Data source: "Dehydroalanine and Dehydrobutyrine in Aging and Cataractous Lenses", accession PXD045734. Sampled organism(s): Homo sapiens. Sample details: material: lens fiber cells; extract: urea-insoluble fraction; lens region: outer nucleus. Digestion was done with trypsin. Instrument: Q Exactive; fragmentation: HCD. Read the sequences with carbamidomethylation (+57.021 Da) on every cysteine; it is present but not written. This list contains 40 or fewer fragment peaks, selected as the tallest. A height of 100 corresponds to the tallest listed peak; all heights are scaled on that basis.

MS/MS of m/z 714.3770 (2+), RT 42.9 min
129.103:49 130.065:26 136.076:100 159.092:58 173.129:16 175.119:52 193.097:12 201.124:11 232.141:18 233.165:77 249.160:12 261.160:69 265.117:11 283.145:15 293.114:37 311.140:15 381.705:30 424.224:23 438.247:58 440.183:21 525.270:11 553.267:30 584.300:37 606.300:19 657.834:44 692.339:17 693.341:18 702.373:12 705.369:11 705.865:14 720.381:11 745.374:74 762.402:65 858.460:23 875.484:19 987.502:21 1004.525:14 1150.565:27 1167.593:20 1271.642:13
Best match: EYLFKVCARNK 0.75
Precursor neutral mass: 1426.739 Da
Fragment assignments: imm(Y) = 136.076, y2 = 261.160, y7^2+ = 438.247, y1-H2O = 129.103, b2 = 293.114, b9^2+ = 584.300, b4 = 553.267, b9-NH3 = 1150.565, y7-NH3 = 858.460, internal YLF = 424.224, b9 = 1167.593, y7 = 875.484, precursor-NH3^2+ = 705.865, a4 = 525.270, a2 = 265.117, precursor-H2O^2+ = 705.369